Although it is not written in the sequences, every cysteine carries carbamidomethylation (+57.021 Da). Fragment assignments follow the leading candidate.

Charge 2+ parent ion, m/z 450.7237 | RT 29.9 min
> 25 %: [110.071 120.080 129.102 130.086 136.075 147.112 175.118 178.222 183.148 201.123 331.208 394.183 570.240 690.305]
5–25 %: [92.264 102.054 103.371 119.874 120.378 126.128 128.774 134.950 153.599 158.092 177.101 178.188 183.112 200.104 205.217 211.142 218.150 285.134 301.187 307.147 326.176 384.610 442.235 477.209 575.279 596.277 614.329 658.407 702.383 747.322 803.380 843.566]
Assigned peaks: 175.12 (y1+) | 331.21 (y3+) | 575.28 (y5+) | 803.38 (y7+) | 570.24 (b5+) | 158.09 (y1-NH3+) | 102.05 (Imm-E)
Peptide matches:
  PVEEDVGR, probability 90%
Chemical formula: C37H61N11O15; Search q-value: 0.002; Neutral mass: 899.433 Da; Termini: one end was not made by the enzyme

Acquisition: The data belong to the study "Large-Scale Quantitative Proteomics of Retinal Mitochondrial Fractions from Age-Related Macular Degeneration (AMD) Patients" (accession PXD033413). Material from Homo sapiens was analysed. Experimental condition: material: retinal pigment epithelium, organelle-enriched fraction; clinical group: early AMD (Minnesota Grading System stage 2). The digesting enzyme was trypsin. Instrument | Orbitrap Fusion Lumos.